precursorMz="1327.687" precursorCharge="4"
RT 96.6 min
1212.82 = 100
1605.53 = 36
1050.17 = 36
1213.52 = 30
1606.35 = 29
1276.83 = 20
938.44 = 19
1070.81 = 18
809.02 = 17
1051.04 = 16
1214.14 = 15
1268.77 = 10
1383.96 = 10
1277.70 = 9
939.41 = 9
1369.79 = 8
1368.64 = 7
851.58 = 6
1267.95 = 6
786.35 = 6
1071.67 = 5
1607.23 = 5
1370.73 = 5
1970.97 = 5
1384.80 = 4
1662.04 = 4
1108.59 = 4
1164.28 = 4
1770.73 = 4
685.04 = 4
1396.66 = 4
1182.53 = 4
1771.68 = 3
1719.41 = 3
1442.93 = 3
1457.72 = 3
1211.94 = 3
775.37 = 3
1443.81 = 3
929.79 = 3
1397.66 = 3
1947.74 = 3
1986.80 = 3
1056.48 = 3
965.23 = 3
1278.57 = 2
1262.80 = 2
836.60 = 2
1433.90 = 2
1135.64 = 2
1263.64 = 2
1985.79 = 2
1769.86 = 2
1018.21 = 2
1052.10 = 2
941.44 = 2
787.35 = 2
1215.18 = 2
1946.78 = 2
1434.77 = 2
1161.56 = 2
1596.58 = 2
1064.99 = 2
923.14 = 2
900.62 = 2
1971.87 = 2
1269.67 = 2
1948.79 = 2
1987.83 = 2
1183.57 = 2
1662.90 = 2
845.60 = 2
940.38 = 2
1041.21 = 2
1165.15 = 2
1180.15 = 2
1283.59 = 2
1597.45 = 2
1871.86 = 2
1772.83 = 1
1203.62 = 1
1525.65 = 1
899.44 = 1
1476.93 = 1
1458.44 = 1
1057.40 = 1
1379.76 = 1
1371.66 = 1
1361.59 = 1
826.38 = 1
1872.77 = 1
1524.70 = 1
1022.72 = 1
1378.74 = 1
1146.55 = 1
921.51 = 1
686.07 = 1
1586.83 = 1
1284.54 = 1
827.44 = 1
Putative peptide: [TMTpro]-LGDNAYPFTLQM[Oxidation]VTNLPC[Carbamidomethyl]SVTLQPGPEDAGK[TMTpro]PC[Carbamidomethyl]GIDFEVK[TMTpro]
Match confidence: 0.99
Chemical formula: C217[13C]21H375N51[15N]6O72S3
Calculated mass: 5306.7123 Da
Explained intensity: 52%
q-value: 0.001
Protein match: Arrestin-C (ARR3, P36575)
Stretches of unproven order: L1-A5, P7-F8, T9-L10, Q11-V13, T14-N15, P17-V20, T21-L22, P26-D28, A29-K31, P32-I35, D36-K40
Peak annotations:
941.44 y5
1368.64 y9
685.04 y9^2
965.23 y12^2 +AGK[TMTpro]
1135.64 y15^2 +PED
1164.28 y16^2 +G
1212.82 y17^2 +P
1276.83 y18^2 +Q
1383.96 y20^2 +TL
1605.53 y24^2
1070.81 y24^3
1662.04 y25^2 +L
775.37 b5
938.44 b6 +Y
1182.53 b8 +PF
1396.66 b10 +TL
1770.73 b13 +QM[Oxidation]V
1050.17 b16^2 +TNL
1442.93 b23^2
1262.80 b20-18^2
1369.79 b22-18^2
939.41 b6 iso1
1183.57 b8 iso1
1397.66 b10 iso1
1771.68 b13 iso1

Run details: The biological material was derived from Homo sapiens. Experimental condition: material: retina (macular punch inferior to fovea); mixed in multiplex: post-mortem interval 12 h and 18 h, 7 donors; fraction: high pH fraction 31% acetonitrile. Proteins were cut into peptides with trypsin. MS/MS on Orbitrap Eclipse, fragmentation by CID. Expect fragment mass errors of up to 0.5 m/z.